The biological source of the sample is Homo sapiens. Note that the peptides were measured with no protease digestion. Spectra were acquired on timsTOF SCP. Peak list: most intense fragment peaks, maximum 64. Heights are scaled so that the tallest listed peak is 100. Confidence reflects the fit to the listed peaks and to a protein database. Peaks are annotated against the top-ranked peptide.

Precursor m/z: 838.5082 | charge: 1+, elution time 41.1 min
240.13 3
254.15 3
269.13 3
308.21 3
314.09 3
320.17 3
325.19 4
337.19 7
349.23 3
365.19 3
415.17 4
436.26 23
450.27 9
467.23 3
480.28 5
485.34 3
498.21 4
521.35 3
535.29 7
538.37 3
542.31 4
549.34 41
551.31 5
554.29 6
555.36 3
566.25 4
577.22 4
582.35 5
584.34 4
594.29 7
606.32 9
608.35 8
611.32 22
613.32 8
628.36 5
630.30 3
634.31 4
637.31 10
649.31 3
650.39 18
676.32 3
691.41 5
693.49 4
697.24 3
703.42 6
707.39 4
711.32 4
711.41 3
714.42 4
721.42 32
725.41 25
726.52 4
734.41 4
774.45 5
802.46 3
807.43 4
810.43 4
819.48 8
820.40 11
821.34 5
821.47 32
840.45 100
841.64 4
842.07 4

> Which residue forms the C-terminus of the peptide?
It is valine (V).

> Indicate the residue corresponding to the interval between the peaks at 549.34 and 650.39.
A residue mass of 101.05, that of threonine (T), matches the observed gap of 101.05.

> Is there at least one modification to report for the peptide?
None.

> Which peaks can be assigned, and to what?
240.13: int(PAA); 337.19: int(PPAA); 436.26: int(PPAAV); 450.27: b5; 549.34: b6; 628.36: y7; 650.39: b7; 703.42: b8-H2O; 721.42: b8; 725.41: y8; 821.47: precursor-NH3

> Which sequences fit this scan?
{"LPPAAVTAV": "99%"}

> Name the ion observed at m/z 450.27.
mz=450.27; ion=b5; description=the first 5 residues (LPPAA), charge 1+

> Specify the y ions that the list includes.
y7 and y8.

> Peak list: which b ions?
b5, b6, b7 and b8.